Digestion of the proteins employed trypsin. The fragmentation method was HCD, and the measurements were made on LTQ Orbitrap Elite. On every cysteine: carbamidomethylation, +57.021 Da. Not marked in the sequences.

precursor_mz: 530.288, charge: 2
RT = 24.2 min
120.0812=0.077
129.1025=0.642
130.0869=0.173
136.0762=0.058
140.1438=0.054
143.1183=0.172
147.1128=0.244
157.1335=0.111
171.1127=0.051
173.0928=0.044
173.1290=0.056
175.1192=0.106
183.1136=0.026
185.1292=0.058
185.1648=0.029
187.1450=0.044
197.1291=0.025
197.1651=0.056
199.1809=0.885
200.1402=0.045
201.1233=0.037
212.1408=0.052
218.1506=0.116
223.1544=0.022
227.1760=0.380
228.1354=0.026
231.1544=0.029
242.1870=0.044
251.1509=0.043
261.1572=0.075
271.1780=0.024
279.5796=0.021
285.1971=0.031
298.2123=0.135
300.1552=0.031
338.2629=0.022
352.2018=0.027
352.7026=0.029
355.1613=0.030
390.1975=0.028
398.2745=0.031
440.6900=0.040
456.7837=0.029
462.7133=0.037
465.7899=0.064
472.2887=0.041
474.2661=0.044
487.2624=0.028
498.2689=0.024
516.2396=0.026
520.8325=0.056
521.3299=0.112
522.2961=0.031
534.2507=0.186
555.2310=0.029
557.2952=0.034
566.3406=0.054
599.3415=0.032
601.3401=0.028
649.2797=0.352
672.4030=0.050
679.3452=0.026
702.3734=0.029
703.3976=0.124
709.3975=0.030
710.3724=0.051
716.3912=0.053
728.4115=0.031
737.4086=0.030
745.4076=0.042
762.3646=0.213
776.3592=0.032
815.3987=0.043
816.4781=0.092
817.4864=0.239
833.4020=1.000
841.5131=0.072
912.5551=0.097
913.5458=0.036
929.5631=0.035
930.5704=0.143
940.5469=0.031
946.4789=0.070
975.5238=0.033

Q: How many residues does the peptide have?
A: 10 residues in total.

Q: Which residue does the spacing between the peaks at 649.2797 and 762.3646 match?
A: The observed gap, 113.0849, agrees with the residue mass of leucine or isoleucine (L/I), 113.0841.

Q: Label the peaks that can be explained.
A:
ion	m/z
y1 +K	147.1128
y2 +N	261.1572
y3 +E	390.1975
y5 +GS	534.2507
y6 +D	649.2797
y7 +L	762.3646
y8 +A	833.4020
y9 +I	946.4789
b2 +LI	227.1760
b3 +A	298.2123
y1-H2O	129.1025
y1-NH3	130.0869
y5-H2O	516.2396
y8-H2O	815.3987
a2	199.1809
internal-IA-CO	157.1335
internal-IA	185.1292
internal-ALD	300.1552

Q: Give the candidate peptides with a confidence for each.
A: LIALDGSENK
Estimated confidence: 99%

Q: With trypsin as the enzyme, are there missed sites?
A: Zero missed sites.

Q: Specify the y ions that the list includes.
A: y1, y2, y3, y5, y6, y7, y8 and y9.